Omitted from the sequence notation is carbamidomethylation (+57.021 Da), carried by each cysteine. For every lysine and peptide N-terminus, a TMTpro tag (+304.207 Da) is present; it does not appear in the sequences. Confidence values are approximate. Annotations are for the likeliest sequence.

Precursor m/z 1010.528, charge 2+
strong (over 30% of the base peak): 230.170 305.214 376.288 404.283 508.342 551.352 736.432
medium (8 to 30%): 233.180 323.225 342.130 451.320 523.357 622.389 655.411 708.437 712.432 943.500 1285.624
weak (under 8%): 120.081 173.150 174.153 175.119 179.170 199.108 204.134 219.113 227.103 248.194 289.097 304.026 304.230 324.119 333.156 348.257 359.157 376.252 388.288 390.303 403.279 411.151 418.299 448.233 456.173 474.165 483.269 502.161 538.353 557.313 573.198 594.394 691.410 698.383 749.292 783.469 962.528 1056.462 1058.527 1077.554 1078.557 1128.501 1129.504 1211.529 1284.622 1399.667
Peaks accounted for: 404.283 [b1], 376.288 [a1], 305.214 [tag ion], 551.352 [b2], 736.432 [b4], 508.342 [y2], 622.389 [b3], 712.432 [y4], 451.320 [y1], 342.130 [internal PED], 943.500 [y6], 655.411 [y3], 523.357 [a2], 708.437 [a4], 783.469 [y5], 1284.622 [y9], 594.394 [a3], 227.103 [internal PE], 120.081 [immonium F], 1078.557 [b7 iso1], 1077.554 [b7], 1058.527 [y7], 502.161 [internal PEDC], 289.097 [internal CAG], 333.156 [internal FAN], 219.113 [internal FA], 573.198 [internal PEDCA], 199.108 [internal PE-CO], 324.119 [internal PED-H2O], 962.528 [b6], 456.173 [internal NPED]
Top hit: VFANPEDCAGFGK (confidence 99%)
Modifications: only the fixed ones
Chemical formula: C78[13C]14H140N18[15N]4O26S
Theoretical neutral mass: 2019.0381 Da
Share of listed intensity explained: 77%
Bond coverage: 11 of 12
From protein: Microsomal glutathione S-transferase 1 (Mgst1, P08011)
Protein positions: 43-55
Organism: Rattus norvegicus
Observed mass: 2019.041 Da
Order not fixed by the main ion series: P5-E6

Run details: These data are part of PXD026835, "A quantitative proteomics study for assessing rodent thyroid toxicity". Sample: Rattus norvegicus. Sample details: strain: Wistar (RjHan:WI), male; material: liver; fraction: 1. Protein cleavage by trypsin. Setup: Q Exactive HF, HCD.